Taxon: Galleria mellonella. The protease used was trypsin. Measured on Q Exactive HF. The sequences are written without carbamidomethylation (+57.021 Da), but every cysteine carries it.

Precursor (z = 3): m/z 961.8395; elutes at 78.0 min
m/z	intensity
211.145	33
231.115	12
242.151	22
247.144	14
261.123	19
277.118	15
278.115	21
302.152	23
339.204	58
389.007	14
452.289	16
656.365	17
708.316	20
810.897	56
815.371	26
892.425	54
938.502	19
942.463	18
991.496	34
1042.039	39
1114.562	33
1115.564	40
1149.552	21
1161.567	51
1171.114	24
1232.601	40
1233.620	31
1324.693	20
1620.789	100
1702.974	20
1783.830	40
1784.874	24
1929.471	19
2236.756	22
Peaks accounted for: [(211.145, "internal PL"), (242.151, "internal LQ"), (247.144, "internal FV"), (261.123, "internal YP"), (302.152, "b(3)+"), (339.204, "internal PLQ"), (452.289, "internal PLQL"), (656.365, "b(6)+"), (708.316, "y(5)+"), (810.897, "y(13)++"), (892.425, "y(14)++"), (991.496, "y(16)++"), (1114.562, "y(18)++"), (1161.567, "y(9)+"), (1171.114, "y(19)++"), (1232.601, "y(10)+"), (1620.789, "y(13)+"), (1783.830, "y(14)+")]
Possible identities:
  GFPLQLFVVVYPYQAPVKEWESMR	90%
Modifications: none; Chemical formula: C139H203N31O34S; Precursor error: +4.8 ppm; Explained intensity: 64%; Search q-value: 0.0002; Taxon: Galleria mellonella; Observed mass: 2882.497 Da